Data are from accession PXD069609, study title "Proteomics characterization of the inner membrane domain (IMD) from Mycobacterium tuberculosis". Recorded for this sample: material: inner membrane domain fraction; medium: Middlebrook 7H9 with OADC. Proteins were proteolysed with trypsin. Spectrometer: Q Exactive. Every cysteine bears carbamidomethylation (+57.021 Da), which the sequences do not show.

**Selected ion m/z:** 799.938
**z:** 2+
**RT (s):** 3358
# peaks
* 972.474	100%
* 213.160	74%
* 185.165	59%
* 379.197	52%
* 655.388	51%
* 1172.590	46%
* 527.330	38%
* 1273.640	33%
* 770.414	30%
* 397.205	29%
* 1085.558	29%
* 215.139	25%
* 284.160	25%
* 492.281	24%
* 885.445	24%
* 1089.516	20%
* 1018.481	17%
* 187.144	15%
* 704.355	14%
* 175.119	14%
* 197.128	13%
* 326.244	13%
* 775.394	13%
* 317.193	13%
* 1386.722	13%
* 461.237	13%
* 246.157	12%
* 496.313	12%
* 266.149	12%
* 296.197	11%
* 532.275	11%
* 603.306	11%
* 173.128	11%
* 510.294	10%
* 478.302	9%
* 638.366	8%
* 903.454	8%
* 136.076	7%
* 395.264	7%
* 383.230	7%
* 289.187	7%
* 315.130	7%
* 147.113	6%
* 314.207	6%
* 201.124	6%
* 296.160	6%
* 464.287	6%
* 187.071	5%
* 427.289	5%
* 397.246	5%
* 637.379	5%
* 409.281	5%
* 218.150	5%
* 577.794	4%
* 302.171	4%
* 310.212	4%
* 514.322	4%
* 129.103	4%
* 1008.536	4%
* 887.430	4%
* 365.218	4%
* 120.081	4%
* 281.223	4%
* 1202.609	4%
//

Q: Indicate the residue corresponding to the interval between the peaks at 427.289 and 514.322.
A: The step is 87.033; serine (S) has residue mass 87.032 and matches it.

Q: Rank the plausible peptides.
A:
  LVLTSISDDQPLAAR | 99%

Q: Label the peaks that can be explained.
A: int(SI-CO) = 173.13 | y1 = 175.12 | a2 = 185.17 | int(LT-CO) = 187.14 | int(LT-H2O) = 197.13 | int(SI) = 201.12 | b2 = 213.16 | int(LT) = 215.14 | y2 = 246.16 | int(LTS-H2O) = 284.16 | int(VLT-H2O) = 296.20 | int(LTS) = 302.17 | int(VLT) = 314.21 | y3 = 317.19 | b3 = 326.24 | b4-H2O = 409.28 | b4 = 427.29 | b5-H2O = 496.31 | b5 = 514.32 | y5 = 527.33 | y11-H2O++ = 577.79 | y6-NH3 = 638.37 | y6 = 655.39 | y7 = 770.41 | y8 = 885.45 | y9 = 972.47 | y10 = 1085.56 | y11 = 1172.59 | y12 = 1273.64 | y13 = 1386.72

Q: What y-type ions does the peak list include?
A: y1, y2, y3, y5, y6, y7, y8, y9, y10, y11, y12 and y13.

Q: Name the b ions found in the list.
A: b2, b3, b4 and b5.

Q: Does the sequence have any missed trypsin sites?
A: No.

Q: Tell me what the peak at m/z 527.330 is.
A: m/z 527.330 is assigned as y5, that is, the last 5 residues (PLAAR), charge 1+.